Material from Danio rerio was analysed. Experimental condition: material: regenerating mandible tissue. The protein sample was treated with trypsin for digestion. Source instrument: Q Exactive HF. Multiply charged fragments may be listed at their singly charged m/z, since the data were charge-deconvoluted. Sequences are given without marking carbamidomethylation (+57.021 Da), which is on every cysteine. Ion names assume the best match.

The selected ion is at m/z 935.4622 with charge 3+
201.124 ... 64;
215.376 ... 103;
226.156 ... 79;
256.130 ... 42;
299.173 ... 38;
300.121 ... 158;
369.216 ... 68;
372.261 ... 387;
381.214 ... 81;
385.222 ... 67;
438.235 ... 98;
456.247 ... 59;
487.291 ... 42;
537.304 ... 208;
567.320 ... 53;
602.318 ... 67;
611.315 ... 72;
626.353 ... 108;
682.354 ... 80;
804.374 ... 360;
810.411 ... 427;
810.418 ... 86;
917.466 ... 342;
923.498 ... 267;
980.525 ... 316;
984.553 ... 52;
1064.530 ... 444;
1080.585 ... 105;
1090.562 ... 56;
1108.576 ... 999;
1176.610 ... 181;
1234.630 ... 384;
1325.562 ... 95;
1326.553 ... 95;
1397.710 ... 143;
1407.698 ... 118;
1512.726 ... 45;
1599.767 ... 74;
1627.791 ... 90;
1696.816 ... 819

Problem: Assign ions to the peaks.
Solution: 372.261 -> y3, 487.291 -> y4, 602.318 -> y5, 804.374 -> y7, 917.466 -> y8, 1064.530 -> y9, 1234.630 -> y11, 1397.710 -> y12, 1512.726 -> y13, 1599.767 -> y14, 1696.816 -> y15, 385.222 -> b3, 611.315 -> b5, 682.354 -> b6, 810.411 -> b7, 923.498 -> b8, 980.525 -> b9, 1108.576 -> b10, 1407.698 -> b13, 1627.791 -> b15, 1090.562 -> b10-H2O, 1080.585 -> a10, 201.124 -> internal-LS, 226.156 -> internal-PK, 299.173 -> internal-QLG, 300.121 -> internal-PSD

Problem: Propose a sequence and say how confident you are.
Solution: ERVPEAQLGQPSDYGLFLSDDDPKK
Match probability: 0.99

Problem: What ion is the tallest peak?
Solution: The signal at m/z 1108.576 is annotated b10: the first 10 residues (ERVPEAQLGQ), charge 1+.

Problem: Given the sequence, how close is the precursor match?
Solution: Calculated m/z 935.4628 implies an error of -0.6 ppm.

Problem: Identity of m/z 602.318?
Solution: That peak, m/z 602.318, is y5: the last 5 residues (DDPKK), charge 1+.

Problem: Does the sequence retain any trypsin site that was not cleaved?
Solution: 2 (after R2 and K24).